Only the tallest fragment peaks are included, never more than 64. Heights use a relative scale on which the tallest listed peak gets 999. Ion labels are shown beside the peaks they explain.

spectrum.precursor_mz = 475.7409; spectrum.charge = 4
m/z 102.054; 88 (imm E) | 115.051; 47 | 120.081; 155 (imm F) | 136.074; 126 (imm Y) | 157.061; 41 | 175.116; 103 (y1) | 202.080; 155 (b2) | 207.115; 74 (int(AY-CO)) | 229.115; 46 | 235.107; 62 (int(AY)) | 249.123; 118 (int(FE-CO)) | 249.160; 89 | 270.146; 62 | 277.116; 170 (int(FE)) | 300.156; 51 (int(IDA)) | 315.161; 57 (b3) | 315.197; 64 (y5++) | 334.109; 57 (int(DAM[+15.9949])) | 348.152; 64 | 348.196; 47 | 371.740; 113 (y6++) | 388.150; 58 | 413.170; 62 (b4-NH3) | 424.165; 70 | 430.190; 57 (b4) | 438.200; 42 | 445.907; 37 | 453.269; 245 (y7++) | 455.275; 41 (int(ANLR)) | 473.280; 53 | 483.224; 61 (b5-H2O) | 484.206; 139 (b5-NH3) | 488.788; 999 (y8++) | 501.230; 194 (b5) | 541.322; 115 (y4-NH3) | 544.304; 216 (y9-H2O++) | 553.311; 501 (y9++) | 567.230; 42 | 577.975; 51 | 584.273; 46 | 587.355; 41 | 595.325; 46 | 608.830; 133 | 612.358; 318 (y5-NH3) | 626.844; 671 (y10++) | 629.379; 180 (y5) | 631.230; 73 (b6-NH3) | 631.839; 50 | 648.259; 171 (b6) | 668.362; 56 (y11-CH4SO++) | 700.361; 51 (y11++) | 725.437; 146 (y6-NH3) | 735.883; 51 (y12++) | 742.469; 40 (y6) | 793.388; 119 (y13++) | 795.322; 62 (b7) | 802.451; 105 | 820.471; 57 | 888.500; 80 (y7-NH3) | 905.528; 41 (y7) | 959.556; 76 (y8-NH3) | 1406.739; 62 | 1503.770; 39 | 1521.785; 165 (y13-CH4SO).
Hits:
1. SNIDAM[+15.9949]FEAYIANLRR - 0.99
Mods: oxidation on M6; Theoretical neutral mass: 1898.9309 Da; Error: +1.9 ppm; Matched intensity: 83%; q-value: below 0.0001

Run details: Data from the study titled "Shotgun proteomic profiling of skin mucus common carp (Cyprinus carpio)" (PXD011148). Taxonomy: Cyprinus carpio. Proteins were digested with trypsin. Mass spectrometer: TripleTOF 5600.